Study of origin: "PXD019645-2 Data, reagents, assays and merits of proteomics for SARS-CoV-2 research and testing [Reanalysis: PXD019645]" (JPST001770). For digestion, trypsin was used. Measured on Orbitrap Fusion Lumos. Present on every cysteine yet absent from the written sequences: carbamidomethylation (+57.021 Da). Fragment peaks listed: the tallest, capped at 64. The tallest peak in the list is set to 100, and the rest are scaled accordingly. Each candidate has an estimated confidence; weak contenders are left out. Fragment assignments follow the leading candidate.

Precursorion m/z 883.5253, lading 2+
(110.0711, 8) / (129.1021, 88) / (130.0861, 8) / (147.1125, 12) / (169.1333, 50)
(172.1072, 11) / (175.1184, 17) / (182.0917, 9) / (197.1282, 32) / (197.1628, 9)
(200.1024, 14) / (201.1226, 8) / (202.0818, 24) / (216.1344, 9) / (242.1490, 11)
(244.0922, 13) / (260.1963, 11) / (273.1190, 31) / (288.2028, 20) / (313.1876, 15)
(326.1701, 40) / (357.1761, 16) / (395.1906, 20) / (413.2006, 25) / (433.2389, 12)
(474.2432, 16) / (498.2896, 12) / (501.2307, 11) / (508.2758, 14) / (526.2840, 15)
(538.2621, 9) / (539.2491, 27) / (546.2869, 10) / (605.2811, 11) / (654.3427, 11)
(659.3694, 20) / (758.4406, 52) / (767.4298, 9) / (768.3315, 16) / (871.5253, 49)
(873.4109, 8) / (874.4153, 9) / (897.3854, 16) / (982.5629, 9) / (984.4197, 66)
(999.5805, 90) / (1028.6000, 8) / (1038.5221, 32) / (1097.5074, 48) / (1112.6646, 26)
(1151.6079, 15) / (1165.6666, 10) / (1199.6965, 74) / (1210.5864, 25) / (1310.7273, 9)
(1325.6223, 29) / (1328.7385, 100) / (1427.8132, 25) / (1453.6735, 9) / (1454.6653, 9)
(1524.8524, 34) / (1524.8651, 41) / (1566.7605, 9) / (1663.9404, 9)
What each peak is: y(1) +R (175.1184); y(2) +L (288.2028); y(4) +EE (546.2869); y(5) +L (659.3694); y(6) +V (758.4406); y(7) +I (871.5253); y(8) +Q (999.5805); y(9) +I (1112.6646); y(10) +S (1199.6965); y(11) +E (1328.7385); y(12) +V (1427.8132); y(13) +P (1524.8651); y(8)-17 (982.5629); y(11)-18 (1310.7273); internal PVE (326.1701); internal PVES (413.2006); internal PVESI (526.2840); internal PVESIQ (654.3427)
Top candidate: KLPVESIQIVLEELR (99%)
Elemental formula: C80H140N20O24 | Theoretical neutral mass: 1765.0349 Da | Precursor error: +0.6 ppm | Intensity explained: 42% | Cleavages seen: 12 of 14 | Residues whose order the peaks leave open: K1-L2